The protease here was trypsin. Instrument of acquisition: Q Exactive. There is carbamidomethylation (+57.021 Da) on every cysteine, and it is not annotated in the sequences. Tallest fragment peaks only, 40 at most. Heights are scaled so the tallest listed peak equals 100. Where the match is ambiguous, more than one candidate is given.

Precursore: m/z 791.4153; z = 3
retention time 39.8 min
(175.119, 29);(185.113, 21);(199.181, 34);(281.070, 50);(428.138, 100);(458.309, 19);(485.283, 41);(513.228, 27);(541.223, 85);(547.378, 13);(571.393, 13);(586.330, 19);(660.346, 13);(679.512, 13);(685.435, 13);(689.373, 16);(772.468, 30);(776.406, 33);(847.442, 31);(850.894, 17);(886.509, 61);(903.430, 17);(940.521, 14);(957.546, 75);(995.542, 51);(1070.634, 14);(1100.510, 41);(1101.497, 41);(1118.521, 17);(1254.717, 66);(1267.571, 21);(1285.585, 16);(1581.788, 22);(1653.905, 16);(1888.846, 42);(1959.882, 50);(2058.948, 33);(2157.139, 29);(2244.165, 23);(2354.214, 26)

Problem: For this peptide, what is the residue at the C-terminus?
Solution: Arginine (R)

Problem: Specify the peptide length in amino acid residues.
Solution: Residues: 21.

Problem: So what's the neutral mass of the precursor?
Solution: 2371.224 Da. Working: subtract the proton mass 1.00728 from the m/z, then multiply by 3.

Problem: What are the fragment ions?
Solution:
y1: 175.119
y4: 458.309
y5: 571.393
y6: 685.435
y7: 772.468
y8: 886.509
y9-NH3: 940.521
y9: 957.546
y10: 1070.634
b9-H2O: 1100.510
b9-NH3: 1101.497
b9: 1118.521
y12: 1254.717
b11-NH3: 1285.585
y15: 1653.905
y19: 2157.139
y20: 2244.165

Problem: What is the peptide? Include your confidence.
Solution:
#1 QSNEFIRQDPSLANSNIALVR: firm

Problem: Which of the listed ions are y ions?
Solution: y1, y4, y5, y6, y7, y8, y9, y10, y12, y15, y19 and y20.

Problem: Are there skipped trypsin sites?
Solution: 1, located after R7.

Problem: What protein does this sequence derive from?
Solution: Methyltransferase type 11 domain-containing protein (LOC112287350, A0A2K1JXE7, Physcomitrium patens), residues 244 to 264.

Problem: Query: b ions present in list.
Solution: b9.